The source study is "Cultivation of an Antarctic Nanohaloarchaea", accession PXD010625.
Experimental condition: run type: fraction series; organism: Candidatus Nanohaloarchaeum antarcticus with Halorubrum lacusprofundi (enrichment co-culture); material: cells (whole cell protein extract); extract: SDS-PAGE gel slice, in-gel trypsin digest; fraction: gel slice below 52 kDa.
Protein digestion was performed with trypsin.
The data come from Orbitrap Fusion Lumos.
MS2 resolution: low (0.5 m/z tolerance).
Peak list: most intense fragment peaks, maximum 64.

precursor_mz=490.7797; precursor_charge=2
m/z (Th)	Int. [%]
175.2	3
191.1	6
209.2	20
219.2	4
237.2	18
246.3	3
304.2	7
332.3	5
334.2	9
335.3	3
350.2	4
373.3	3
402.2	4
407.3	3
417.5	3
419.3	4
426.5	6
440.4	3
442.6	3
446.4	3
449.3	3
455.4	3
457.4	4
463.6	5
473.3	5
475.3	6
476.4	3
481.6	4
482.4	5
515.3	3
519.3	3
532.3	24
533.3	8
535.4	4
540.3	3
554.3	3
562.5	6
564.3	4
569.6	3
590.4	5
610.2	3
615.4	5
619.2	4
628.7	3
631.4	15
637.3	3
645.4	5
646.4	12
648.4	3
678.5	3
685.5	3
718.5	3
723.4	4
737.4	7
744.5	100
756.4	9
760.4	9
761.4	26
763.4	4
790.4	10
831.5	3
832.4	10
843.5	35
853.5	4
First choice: HVLVLDRE
Confidence in the match: 0.99
Elemental formula: C43H73N13O13
Monoisotopic mass: 979.5451 Da
Precursor error: -0.2 ppm
Explained intensity: 52%
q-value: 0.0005
Measured neutral mass: 979.545 Da
Residues whose order the peaks leave open: R7-E8
Interpreted peaks: 209.2 (a2) | 219.2 (b2-H2O) | 237.2 (b2) | 304.2 (y2) | 332.3 (b3-H2O) | 350.2 (b3) | 402.2 (y3-NH3) | 419.3 (y3) | 449.3 (b4) | 515.3 (y4-NH3) | 532.3 (y4) | 533.3 (y4 isotope) | 562.5 (b5) | 631.4 (y5) | 744.5 (y6) | 843.5 (y7)